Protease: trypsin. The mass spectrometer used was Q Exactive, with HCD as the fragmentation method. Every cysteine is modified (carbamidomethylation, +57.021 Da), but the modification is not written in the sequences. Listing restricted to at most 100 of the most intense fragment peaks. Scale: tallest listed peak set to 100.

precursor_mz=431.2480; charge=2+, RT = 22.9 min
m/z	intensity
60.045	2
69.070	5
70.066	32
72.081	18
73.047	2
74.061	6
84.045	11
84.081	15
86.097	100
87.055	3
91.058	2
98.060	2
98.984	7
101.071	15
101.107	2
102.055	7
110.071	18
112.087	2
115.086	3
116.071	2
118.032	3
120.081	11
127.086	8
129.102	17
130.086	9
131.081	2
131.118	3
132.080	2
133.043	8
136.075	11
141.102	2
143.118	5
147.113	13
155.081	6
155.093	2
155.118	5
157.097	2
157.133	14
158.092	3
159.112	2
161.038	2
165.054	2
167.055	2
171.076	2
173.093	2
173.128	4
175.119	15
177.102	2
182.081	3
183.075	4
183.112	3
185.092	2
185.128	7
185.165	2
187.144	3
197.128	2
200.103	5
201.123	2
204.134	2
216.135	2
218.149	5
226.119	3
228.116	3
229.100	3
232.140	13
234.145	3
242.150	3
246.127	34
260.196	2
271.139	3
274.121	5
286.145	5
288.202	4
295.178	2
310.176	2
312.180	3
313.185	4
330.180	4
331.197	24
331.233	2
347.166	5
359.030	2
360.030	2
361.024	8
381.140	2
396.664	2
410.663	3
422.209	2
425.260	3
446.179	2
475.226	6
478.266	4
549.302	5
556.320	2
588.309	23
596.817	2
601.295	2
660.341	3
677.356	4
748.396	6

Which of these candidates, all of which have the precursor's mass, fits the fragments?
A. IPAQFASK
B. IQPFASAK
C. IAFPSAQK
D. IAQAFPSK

Candidate D. Ion types: b and y; matched: 3 for A, 4 for B, 4 for C and 9 for D.

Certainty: very strong
Annotated peaks: immonium S at 60.05 | immonium P at 70.07 | immonium Q-17 at 84.05 | immonium K-17 at 84.08 | immonium L/I at 86.10 | immonium Q at 101.07 | immonium K at 101.11 | immonium F at 120.08 | y1-18 at 129.10 | y1-17 at 130.09 | y1 at 147.11 | a2 at 157.13 | b2 at 185.13 | y2-18 at 216.14 | y2 at 234.15 | internal-AQA at 271.14 | b3-18 at 295.18 | b3 at 313.19 | y6-18(2+) at 330.18 | y3 at 331.20 | y4 at 478.27 | y5 at 549.30 | y6 at 677.36 | y7 at 748.40